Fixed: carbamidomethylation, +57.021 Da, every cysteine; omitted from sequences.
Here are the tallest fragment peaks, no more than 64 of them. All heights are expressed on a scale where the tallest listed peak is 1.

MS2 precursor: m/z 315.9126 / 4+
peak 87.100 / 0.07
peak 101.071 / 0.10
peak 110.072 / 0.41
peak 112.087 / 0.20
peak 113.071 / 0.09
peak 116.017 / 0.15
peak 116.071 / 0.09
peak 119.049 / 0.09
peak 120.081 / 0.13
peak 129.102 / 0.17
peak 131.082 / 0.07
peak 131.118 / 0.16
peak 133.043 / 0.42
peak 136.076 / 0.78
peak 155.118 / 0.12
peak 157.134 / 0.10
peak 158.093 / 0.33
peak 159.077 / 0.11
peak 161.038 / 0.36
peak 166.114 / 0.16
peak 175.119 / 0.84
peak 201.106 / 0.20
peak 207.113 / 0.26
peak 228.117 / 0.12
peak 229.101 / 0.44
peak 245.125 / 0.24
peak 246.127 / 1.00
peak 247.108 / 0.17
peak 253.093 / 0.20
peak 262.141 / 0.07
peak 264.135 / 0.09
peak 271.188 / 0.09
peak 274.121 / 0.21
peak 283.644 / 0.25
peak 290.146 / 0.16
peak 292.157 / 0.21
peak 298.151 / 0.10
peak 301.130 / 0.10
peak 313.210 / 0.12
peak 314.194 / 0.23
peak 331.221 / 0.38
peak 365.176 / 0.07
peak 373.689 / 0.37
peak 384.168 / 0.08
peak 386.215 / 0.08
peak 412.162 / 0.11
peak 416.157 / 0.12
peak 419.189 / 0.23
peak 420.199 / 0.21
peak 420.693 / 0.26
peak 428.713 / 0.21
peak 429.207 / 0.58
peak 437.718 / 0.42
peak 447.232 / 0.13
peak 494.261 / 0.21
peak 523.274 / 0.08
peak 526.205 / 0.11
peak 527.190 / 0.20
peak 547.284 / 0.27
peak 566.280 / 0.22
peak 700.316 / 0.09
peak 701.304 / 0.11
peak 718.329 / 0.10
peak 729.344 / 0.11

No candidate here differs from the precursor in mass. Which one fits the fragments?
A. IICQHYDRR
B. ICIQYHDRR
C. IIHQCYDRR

B
Matched b and y ions per candidate: 6 for A, 8 for B and 3 for C.

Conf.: very strong
Peak assignments:
* 246.127 = a2
* 175.119 = y1
* 136.076 = Imm-Y
* 133.043 = Imm-C(cam)
* 437.718 = y6 2+
* 110.072 = Imm-H
* 331.221 = y2
* 373.689 = y5 2+
* 158.093 = y1-NH3
* 283.644 = y4-NH3 2+
* 314.194 = y2-NH3
* 566.280 = y4-NH3
* 292.157 = y4 2+
* 428.713 = y6-H2O 2+
* 494.261 = y7 2+
* 274.121 = b2
* 112.087 = Imm-R-NH3
* 253.093 = internal HD
* 166.114 = y2 2+
* 313.210 = y2-H2O
* 416.157 = internal YHD
* 729.344 = y5-NH3
* 101.071 = Imm-Q
* 301.130 = internal YH
* 365.176 = y5-NH3 2+